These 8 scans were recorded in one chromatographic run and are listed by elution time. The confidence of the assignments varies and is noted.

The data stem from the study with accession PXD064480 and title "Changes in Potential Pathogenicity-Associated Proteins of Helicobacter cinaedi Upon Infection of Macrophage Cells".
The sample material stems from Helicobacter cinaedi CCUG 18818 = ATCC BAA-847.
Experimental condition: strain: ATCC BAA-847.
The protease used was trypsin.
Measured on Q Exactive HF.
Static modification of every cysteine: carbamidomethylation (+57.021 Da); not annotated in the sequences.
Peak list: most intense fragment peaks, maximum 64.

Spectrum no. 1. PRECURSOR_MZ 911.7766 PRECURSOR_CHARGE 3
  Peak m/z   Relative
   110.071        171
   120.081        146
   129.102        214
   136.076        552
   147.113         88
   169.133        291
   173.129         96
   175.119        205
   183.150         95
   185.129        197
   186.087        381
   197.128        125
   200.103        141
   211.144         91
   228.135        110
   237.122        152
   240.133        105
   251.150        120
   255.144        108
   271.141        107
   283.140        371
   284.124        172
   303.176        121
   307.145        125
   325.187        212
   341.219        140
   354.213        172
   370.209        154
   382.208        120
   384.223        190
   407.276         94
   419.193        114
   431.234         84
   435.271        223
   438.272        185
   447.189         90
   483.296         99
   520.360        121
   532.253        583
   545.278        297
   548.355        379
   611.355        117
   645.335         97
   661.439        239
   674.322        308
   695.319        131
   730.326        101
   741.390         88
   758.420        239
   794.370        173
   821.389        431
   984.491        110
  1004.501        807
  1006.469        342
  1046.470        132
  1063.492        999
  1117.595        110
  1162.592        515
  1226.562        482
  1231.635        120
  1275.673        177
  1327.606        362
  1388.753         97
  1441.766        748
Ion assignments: 120.081 -> immonium F, 136.076 -> immonium Y, 175.119 -> y1+, 185.129 -> b2+, 186.087 -> int(GQ), 200.103 -> int(AQ), 228.135 -> int(QV), 271.141 -> int(AAQ), 284.124 -> int(PEG), 303.176 -> y2+, 370.209 -> int(AAQV), 384.223 -> b4+, 431.234 -> y3+, 447.189 -> int(PEGY), 483.296 -> b5+, 532.253 -> y9++, 545.278 -> y4+, 611.355 -> b6+, 674.322 -> y5+, 741.390 -> b7-NH3+, 758.420 -> b7+, 821.389 -> y6+, 1006.469 -> y8+, 1046.470 -> y9-NH3+, 1063.492 -> y9+, 1226.562 -> y10+, 1327.606 -> y11+
Sequence: IAAQVQFPEGYSITYGGQFENQQR picked at isotope +2
Match confidence: confident

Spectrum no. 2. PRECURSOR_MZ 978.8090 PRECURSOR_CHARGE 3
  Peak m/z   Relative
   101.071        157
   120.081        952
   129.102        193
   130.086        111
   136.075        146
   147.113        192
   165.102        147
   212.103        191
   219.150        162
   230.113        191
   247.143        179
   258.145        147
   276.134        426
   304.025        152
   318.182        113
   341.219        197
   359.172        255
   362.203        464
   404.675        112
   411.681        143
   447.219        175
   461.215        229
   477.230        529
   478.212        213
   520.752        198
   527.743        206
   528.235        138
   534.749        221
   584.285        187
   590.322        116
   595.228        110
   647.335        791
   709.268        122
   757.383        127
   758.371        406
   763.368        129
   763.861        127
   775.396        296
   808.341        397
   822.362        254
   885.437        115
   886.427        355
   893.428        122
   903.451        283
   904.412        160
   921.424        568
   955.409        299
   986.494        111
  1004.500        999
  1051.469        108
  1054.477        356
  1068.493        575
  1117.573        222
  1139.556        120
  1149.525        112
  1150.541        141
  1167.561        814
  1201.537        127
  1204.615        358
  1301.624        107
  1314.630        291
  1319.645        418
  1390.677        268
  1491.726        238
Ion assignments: 101.071 -> immonium Q, 120.081 -> immonium F, 129.102 -> y1-H2O+, 130.086 -> y1-NH3+, 147.113 -> y1+, 219.150 -> int(VF-CO), 230.113 -> y4-H2O++, 247.143 -> int(VF), 258.145 -> y2-NH3+, 276.134 -> int(FQ), 362.203 -> y3+, 411.681 -> b7++, 461.215 -> b8++, 477.230 -> y4+, 534.749 -> b9++, 584.285 -> b10++, 595.228 -> int(PDMHN), 647.335 -> y6+, 709.268 -> int(PDMHNN), 757.383 -> y7-H2O+, 758.371 -> y7-NH3+, 763.368 -> b13-H2O++, 763.861 -> b13-NH3++, 775.396 -> y7+, 822.362 -> b7+, 885.437 -> y8-H2O+, 886.427 -> y8-NH3+, 893.428 -> a8+, 903.451 -> y8+, 921.424 -> b8+, 986.494 -> y9-H2O+, 1004.500 -> y9+, 1051.469 -> b9-NH3+, 1068.493 -> b9+, 1150.541 -> b10-NH3+, 1167.561 -> b10+, 1204.615 -> y11+, 1301.624 -> y12-H2O+, 1314.630 -> b11+, 1319.645 -> y12+, 1390.677 -> y13+, 1491.726 -> y14+
Sequence: IPDMHNNVFVFQTADSLTQQGLDSQK picked at isotope +1
Match confidence: confident

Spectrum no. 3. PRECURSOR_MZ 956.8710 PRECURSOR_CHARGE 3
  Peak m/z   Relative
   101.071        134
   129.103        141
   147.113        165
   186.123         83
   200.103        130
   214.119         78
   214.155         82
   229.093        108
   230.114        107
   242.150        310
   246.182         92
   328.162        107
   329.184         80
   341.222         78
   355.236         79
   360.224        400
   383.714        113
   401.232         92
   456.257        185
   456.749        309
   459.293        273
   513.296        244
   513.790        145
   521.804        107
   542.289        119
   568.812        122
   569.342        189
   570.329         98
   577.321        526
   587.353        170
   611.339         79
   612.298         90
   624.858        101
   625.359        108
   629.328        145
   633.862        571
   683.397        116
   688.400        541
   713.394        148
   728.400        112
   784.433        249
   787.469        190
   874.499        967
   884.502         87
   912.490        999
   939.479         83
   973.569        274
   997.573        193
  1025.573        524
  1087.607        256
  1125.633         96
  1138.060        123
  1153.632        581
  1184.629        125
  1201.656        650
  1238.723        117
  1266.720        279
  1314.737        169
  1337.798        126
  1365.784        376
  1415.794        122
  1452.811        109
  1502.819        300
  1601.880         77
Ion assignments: 101.071 -> immonium Q, 129.103 -> y1-H2O+, 147.113 -> y1+, 186.123 -> int(NV-CO), 200.103 -> int(AQ), 214.119 -> int(NV), 214.155 -> int(QI-CO), 229.093 -> int(NN), 230.114 -> int(TQ), 242.150 -> int(QI), 246.182 -> y2+, 328.162 -> int(NNV), 329.184 -> int(TIN), 355.236 -> int(IQL), 360.224 -> y3+, 383.714 -> b8-H2O++, 456.257 -> b4+, 456.749 -> b9++, 459.293 -> y4+, 513.296 -> b10++, 568.812 -> b11-NH3++, 569.342 -> b5+, 570.329 -> y5-NH3+, 577.321 -> b11++, 587.353 -> y5+, 624.858 -> b12-H2O++, 625.359 -> b12-H2O++ 13C, 633.862 -> b12++, 683.397 -> b13++, 688.400 -> y6+, 713.394 -> b7+, 784.433 -> b8+, 787.469 -> y7+, 874.499 -> y8+, 912.490 -> b9+, 973.569 -> y9+, 997.573 -> a10+, 1025.573 -> b10+, 1087.607 -> y10+, 1125.633 -> a11+, 1153.632 -> b11+, 1184.629 -> y11-NH3+, 1201.656 -> y11+, 1238.723 -> a12+, 1266.720 -> b12+, 1314.737 -> y12+, 1337.798 -> a13+, 1365.784 -> b13+, 1415.794 -> y13+, 1452.811 -> b14+, 1502.819 -> y14+, 1601.880 -> y15+
Sequence: LRADIGSAQIQLVSTINNVSVTQVNVK picked at isotope +1
Match confidence: confident

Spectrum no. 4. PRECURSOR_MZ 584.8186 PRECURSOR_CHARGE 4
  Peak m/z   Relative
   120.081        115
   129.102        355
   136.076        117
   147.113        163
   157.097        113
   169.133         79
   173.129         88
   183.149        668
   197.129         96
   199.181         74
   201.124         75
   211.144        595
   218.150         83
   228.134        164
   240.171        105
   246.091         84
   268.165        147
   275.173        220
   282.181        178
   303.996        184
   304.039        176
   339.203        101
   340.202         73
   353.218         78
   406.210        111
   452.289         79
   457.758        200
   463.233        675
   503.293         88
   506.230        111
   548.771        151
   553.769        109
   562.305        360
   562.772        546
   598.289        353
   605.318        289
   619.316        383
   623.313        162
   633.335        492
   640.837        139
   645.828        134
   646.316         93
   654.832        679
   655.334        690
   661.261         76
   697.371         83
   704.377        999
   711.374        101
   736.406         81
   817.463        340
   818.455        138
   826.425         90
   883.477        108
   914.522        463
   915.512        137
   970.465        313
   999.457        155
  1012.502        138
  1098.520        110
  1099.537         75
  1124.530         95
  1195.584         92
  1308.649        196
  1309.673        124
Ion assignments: 129.102 -> y1-H2O+, 136.076 -> immonium Y, 147.113 -> y1+, 157.097 -> int(VG), 169.133 -> int(PV-CO), 183.149 -> a2+, 197.129 -> int(PV), 201.124 -> y2-NH3+, 211.144 -> b2+, 218.150 -> y2+, 228.134 -> int(AVG), 246.091 -> int(GMG), 268.165 -> int(PGI), 275.173 -> y3+, 282.181 -> int(AIP), 339.203 -> int(PGIA), 353.218 -> int(PLAA), 406.210 -> y4+, 452.289 -> int(PGIAI), 457.758 -> y10++, 463.233 -> y5+, 553.769 -> b11-H2O++, 562.305 -> y6+, 562.772 -> b11++, 619.316 -> b12++, 633.335 -> y7+, 645.828 -> b13-H2O++, 654.832 -> b13++, 655.334 -> b13++ 13C, 704.377 -> y8+, 711.374 -> b14++, 817.463 -> y9+, 914.522 -> y10+, 970.465 -> b9+, 1124.530 -> b11+, 1308.649 -> b13+
Sequence: LPVGYSDHTPGIAIPLAAVGMGAK picked at isotope +1
Match confidence: confident

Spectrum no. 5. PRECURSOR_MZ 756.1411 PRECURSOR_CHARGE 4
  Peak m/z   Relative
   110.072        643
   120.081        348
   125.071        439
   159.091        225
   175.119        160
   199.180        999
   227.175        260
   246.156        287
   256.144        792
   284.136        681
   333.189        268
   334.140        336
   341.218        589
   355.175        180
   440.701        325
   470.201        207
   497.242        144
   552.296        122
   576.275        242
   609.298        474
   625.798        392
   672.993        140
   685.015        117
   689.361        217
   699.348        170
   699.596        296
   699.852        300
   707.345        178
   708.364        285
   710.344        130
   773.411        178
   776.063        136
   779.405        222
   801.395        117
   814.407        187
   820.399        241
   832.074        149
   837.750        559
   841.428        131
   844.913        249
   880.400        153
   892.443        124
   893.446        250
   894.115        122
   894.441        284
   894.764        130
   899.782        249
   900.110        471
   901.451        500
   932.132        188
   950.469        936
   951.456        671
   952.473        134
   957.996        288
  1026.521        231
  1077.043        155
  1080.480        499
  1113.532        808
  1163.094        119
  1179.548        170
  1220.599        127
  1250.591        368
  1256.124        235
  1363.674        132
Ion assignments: 110.072 -> immonium H, 120.081 -> immonium F, 159.091 -> immonium W, 175.119 -> y1+, 199.180 -> a2+, 227.175 -> b2+, 333.189 -> y3+, 334.140 -> int(FEG), 355.175 -> int(PWA), 470.201 -> int(PWAD), 609.298 -> y5+, 625.798 -> y11++, 699.348 -> y25++++, 699.596 -> y25++++ 13C, 699.852 -> y25++++ 13C2, 708.364 -> y6+, 779.405 -> y7+, 801.395 -> y14++, 837.750 -> y23+++, 844.913 -> y15++, 892.443 -> y16-H2O++, 893.446 -> y8+, 899.782 -> y24+++, 900.110 -> y24+++ 13C, 901.451 -> y16++, 932.132 -> y25+++, 950.469 -> y9+, 957.996 -> y17++, 1026.521 -> y18++, 1077.043 -> y19++, 1113.532 -> y10+, 1163.094 -> y21++, 1220.599 -> y22++, 1250.591 -> y11+, 1256.124 -> y23++, 1363.674 -> y12+
Sequence: LIPWADATTHILSHTLHYGNAVFEGTR picked at isotope +1
Match confidence: confident

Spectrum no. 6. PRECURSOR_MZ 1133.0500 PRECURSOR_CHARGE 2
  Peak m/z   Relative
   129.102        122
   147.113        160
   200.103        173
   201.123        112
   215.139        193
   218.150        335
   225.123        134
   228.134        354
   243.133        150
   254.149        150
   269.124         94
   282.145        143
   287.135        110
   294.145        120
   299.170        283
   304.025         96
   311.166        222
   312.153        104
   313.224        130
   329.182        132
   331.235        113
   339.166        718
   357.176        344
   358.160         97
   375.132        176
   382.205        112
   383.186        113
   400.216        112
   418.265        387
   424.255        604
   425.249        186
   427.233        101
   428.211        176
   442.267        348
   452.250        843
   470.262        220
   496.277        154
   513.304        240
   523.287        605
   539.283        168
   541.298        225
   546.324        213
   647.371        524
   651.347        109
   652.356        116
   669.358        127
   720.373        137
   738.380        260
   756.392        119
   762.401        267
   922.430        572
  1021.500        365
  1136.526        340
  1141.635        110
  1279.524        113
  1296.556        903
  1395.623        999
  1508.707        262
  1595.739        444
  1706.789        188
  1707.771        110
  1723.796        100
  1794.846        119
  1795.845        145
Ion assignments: 129.102 -> y1-H2O+, 147.113 -> y1+, 200.103 -> int(AQ), 201.123 -> y2-NH3+, 215.139 -> a2+, 218.150 -> y2+, 225.123 -> b2-H2O+, 228.134 -> int(LGG), 243.133 -> b2+, 269.124 -> int(AQS-H2O), 282.145 -> b3-H2O+, 287.135 -> int(AQS), 299.170 -> int(GGLA), 313.224 -> y3-H2O+, 329.182 -> a4+, 331.235 -> y3+, 339.166 -> b4-H2O+, 357.176 -> b4+, 375.132 -> int(VCD), 400.216 -> int(LAQS), 418.265 -> y4+, 442.267 -> a5+, 452.250 -> b5-H2O+, 470.262 -> b5+, 513.304 -> a6+, 523.287 -> b6-H2O+, 541.298 -> b6+, 546.324 -> y5+, 647.371 -> y6+, 651.347 -> b7-H2O+, 652.356 -> b7-H2O+ 13C, 669.358 -> b7+, 738.380 -> b8-H2O+, 756.392 -> b8+, 762.401 -> y7+, 922.430 -> y8+, 1021.500 -> y9+, 1136.526 -> y10+, 1279.524 -> y11-NH3+, 1296.556 -> y11+, 1395.623 -> y12+, 1508.707 -> y13+, 1595.739 -> y14+, 1723.796 -> y15+, 1794.846 -> y16+, 1795.845 -> y16+ 13C
Sequence: ELGGLAQSIVCDVCDTQSIAK picked at isotope +1
Match confidence: confident

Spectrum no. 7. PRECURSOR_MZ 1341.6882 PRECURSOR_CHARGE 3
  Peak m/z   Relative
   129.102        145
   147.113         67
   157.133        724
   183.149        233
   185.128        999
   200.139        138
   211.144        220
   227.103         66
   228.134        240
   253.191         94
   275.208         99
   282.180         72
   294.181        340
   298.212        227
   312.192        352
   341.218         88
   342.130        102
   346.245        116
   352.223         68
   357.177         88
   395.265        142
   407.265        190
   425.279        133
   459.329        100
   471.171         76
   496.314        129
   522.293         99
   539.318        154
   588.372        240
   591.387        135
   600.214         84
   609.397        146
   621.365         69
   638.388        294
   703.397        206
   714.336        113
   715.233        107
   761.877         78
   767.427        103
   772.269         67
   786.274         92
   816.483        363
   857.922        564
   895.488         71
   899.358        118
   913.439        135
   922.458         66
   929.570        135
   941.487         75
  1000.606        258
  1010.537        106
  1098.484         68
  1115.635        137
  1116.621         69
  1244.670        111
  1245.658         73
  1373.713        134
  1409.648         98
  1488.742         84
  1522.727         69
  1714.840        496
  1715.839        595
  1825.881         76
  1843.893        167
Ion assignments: 129.102 -> y1-H2O+, 147.113 -> y1+, 157.133 -> a2+, 183.149 -> int(LP-CO), 185.128 -> b2+, 200.139 -> int(AK), 211.144 -> int(LP), 227.103 -> int(EP), 228.134 -> int(IN), 275.208 -> y2+, 294.181 -> int(PLT-H2O), 298.212 -> b3+, 312.192 -> int(PLT), 341.218 -> int(ILN), 342.130 -> int(PED), 346.245 -> y3+, 357.177 -> int(VEQ), 395.265 -> b4+, 425.279 -> int(LPLT), 459.329 -> y4+, 471.171 -> int(EPED), 539.318 -> int(PLTIN), 588.372 -> y5+, 591.387 -> b6-H2O+, 600.214 -> int(PEDEE), 609.397 -> b6+, 638.388 -> int(PLTINV), 703.397 -> y6+, 816.483 -> y7+, 857.922 -> y15++, 913.439 -> y16-H2O++, 929.570 -> y8+, 1000.606 -> y9+, 1115.635 -> y10+, 1244.670 -> y11+, 1373.713 -> y12+, 1488.742 -> y13+, 1714.840 -> y15+, 1715.839 -> y15+ 13C, 1825.881 -> y16-H2O+, 1843.893 -> y16+
Sequence: AILPLTINVEQDSQDSILNIEPEDEEDAILDELAKK picked at isotope +2
Match confidence: probable

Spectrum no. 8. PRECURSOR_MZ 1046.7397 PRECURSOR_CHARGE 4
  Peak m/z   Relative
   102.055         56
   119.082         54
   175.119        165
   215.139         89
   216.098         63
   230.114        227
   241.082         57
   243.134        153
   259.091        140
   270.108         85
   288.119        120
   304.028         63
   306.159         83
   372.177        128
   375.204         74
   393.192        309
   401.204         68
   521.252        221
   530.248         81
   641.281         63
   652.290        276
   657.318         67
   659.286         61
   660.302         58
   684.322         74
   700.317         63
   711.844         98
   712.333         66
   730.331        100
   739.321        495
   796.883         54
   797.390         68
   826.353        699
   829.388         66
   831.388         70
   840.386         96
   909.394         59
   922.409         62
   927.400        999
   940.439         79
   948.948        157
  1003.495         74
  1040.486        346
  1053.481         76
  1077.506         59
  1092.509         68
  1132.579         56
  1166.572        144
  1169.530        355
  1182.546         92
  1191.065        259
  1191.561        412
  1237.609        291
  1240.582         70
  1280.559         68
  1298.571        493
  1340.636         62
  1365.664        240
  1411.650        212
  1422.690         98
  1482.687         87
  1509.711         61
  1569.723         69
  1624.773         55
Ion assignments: 102.055 -> immonium E, 175.119 -> y1+, 215.139 -> int(IT), 216.098 -> int(SQ), 230.114 -> int(ASA), 241.082 -> int(EE-H2O), 243.134 -> int(EL), 259.091 -> int(EE), 270.108 -> b3-H2O+, 288.119 -> b3+, 306.159 -> y2+, 372.177 -> int(ELE), 393.192 -> y3+, 401.204 -> b4+, 521.252 -> y4+, 530.248 -> b5+, 641.281 -> b6-H2O+, 652.290 -> y5+, 659.286 -> b6+, 711.844 -> b14++, 730.331 -> b7+, 739.321 -> y6+, 796.883 -> b16-H2O++, 797.390 -> b16-H2O++ 13C, 826.353 -> y7+, 829.388 -> b8+, 840.386 -> b17-H2O++, 909.394 -> y8-H2O+, 927.400 -> y8+, 940.439 -> b19-NH3++, 948.948 -> b19++, 1040.486 -> y9+, 1053.481 -> b10+, 1092.509 -> b22++, 1166.572 -> b11+, 1169.530 -> y10+, 1237.609 -> b12+, 1280.559 -> y11-H2O+, 1298.571 -> y11+, 1365.664 -> b13+, 1411.650 -> y12+, 1422.690 -> b14+, 1482.687 -> y13+, 1509.711 -> b15+, 1569.723 -> y14+
Sequence: ASELEEAVSHLAQGSTSQASSLEQ(deam)TASAIEEITSSMQSMR picked at isotope +1
Match confidence: possible
Also possible: ASELEEAVSHLAQGSTSQASSLEQTASAIEEITSSMQSMR picked at isotope +2 - unlikely
The 1 Da shift has two readings: isotope or deamidation.